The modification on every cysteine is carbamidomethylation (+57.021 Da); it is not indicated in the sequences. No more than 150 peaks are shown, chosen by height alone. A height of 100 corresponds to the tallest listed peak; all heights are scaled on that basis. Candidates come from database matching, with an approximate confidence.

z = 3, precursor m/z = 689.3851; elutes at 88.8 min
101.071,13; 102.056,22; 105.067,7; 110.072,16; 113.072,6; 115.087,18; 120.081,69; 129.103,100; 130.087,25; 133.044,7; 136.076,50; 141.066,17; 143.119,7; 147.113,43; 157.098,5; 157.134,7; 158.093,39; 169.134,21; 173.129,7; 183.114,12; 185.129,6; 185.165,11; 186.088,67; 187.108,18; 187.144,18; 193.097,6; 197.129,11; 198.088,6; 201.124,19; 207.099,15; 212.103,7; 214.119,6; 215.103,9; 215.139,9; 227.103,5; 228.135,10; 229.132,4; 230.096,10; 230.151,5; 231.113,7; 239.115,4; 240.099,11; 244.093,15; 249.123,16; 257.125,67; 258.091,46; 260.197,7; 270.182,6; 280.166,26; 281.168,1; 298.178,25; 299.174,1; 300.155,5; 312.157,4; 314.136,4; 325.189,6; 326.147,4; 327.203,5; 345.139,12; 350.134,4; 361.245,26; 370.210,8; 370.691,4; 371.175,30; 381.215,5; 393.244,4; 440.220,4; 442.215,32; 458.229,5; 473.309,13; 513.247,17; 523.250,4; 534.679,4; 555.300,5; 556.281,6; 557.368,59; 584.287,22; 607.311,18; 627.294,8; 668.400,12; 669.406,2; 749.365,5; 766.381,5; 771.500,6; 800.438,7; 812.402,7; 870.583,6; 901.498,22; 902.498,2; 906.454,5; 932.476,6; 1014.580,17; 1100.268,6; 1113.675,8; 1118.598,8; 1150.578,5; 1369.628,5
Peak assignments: y1 147.113, y2 260.197, y3 361.245, y5 557.368, y8 901.498, y9 1014.580, b2 186.088, b3 257.125, b4 370.210, b6 627.294, y1-H2O 129.103, y1-NH3 130.087, y5-H2O++ 270.182, y6-NH3 668.400, b3-H2O 239.115, b3-NH3 240.099, a2 158.093, a3 229.132, internal-AAA 214.119, internal-PVT-H2O 280.166, internal-PVT 298.178, internal-QPV 325.189, internal-IAAA 327.203, internal-TDQ 345.139, internal-LPC 371.175, internal-ALPC 442.215, internal-LTDQ 458.229, internal-PCIAA 513.247, internal-PCIAAA 584.287, Imm-Q 101.071, Imm-C(cam) 133.044, internal-PVT-H2O isotope 281.168, y6-NH3 isotope 669.406, y8 isotope 902.498
Peptide call: NAALPCIAAAVLTDQPVTLK
Match probability: 99%
Molecular formula: C91H156N24O28S
Precursor neutral mass: 2065.133 Da
Order not shown by the fragments: N1-A2, P5-C6, I7-V11, T13-Q15, P16-V17

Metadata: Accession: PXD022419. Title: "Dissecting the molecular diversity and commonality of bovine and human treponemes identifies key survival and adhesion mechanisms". Conditions of this sample: organism: Treponema sp. T19; material: cell pellet. Protease: trypsin. The instrument in this experiment was Q Exactive.